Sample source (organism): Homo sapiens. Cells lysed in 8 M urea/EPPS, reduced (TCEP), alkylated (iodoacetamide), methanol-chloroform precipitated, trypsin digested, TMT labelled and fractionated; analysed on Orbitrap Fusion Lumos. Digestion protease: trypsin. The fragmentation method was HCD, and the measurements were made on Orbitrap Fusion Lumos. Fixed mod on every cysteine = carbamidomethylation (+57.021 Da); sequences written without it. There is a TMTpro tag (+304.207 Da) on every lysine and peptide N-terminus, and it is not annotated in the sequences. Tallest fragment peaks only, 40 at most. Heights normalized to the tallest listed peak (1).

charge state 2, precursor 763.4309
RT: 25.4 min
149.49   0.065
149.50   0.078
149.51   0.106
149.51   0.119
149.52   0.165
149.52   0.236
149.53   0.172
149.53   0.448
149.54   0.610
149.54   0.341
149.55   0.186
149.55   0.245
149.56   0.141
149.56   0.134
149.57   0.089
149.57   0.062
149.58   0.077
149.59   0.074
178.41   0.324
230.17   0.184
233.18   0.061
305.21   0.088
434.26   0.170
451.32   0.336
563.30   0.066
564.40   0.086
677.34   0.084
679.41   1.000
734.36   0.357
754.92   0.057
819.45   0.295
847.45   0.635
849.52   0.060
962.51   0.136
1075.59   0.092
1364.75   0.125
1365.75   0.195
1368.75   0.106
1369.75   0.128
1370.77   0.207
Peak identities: 451.32 y1 +K, 679.41 y3 +PM, 849.52 y5 +GI, 434.26 b1 +E, 563.30 b2 +E, 677.34 b3 +N, 734.36 b4 +G, 847.45 b5 +I, 1075.59 y7-NH3, 819.45 a5, 754.92 parent-NH3++, 305.21 whole tag
Match: EENGIPMK, confident, 99%
Mods: only the fixed ones; Formula: C54[13C]14H114N12[15N]4O20S; Monoisotopic mass: 1524.8467 Da; Precursor mass error: +0.4 ppm; Cleavages seen: 6 of 7; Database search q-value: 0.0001; Source protein: Inorganic pyrophosphatase 2, mitochondrial (PPA2, Q9H2U2); Residues: 74-81; Protein's organism: Homo sapiens